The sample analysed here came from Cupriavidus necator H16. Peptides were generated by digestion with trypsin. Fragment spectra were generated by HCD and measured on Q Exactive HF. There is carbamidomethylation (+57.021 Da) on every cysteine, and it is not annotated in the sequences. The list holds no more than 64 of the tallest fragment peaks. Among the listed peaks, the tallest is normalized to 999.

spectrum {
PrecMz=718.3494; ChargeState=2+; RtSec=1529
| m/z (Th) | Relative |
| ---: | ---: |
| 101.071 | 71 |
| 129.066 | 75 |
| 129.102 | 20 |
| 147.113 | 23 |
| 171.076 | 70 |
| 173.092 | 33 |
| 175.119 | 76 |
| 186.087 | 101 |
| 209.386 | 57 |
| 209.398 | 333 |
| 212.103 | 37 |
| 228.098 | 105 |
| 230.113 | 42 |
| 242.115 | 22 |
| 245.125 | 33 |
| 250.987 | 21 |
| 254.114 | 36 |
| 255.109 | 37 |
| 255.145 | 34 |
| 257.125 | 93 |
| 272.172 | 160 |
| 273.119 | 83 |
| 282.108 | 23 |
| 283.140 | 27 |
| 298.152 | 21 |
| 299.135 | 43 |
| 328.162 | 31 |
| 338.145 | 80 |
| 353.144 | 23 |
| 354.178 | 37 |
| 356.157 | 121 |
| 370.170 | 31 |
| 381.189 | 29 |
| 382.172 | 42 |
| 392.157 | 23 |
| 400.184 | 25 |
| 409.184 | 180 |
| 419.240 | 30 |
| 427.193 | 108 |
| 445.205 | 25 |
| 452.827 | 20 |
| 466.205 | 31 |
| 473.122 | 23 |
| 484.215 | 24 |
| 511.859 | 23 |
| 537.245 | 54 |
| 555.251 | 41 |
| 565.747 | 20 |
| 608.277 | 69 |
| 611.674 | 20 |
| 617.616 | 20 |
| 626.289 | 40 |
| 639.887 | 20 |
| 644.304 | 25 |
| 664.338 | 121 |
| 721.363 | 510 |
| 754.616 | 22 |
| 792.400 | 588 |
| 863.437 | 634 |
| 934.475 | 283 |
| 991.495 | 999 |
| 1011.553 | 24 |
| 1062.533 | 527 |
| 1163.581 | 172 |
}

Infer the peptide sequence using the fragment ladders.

Precursor m/z 718.3494, charge 2+, neutral mass 1434.684 Da.

From the C-terminus, the y series, with water plus one proton (19.018) as its origin:
y1 175.119: +156.101 = R
y2 272.172: +97.053 = P
y3 419.240: +147.068 = F
y 664.338: +245.098 = tentatively M + N, order unknown
y 721.363: +57.025 = G
y 792.400: +71.037 = A
y 863.437: +71.037 = A
y 934.475: +71.038 = A
y 991.495: +57.020 = G
y 1062.533: +71.038 = A
y 1163.581: +101.048 = T
The whole peptide (MH+) lies 272.11 above the last y ion, matching an unassigned stretch

Stepping through the b ions from the N-terminus, beginning from a proton (1.007):
b 129.066: +128.059 = tentatively Q, or A + G, order unknown
b 186.087: +57.021 = G
b 273.119: +87.032 = S
b 445.205: +172.086 = tentatively A + T, order unknown
b 644.304: +199.099 = tentatively A + Q, order unknown

Partial sequence: <gap 128.059>GSTAGAAAG<gap 245.098>FPR.

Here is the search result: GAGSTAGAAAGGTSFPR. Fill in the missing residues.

GA weighs 128.059, for the gap of 128.059.
GTS weighs 245.101, for the gap of 245.098.
The peptide's calculated mass is 1434.685 Da.

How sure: 99%
Assigned peaks: [(991.495, "y11"), (863.437, "y9"), (792.400, "y8"), (1062.533, "y12"), (721.363, "y7"), (934.475, "y10"), (1163.581, "y13"), (272.172, "y2"), (664.338, "y6"), (356.157, "b5-18"), (427.193, "b6-18"), (186.087, "b3"), (257.125, "internal-AAGG"), (273.119, "b4"), (175.119, "y1"), (129.066, "b2"), (101.071, "a2"), (230.113, "internal-TAG"), (555.251, "b8-18"), (626.289, "b9-18"), (255.109, "b4-18"), (212.103, "internal-TAG-18"), (255.145, "y2-17"), (245.125, "a4"), (173.092, "internal-TA"), (419.240, "y3"), (445.205, "b6"), (644.304, "b9"), (484.215, "b7-18")]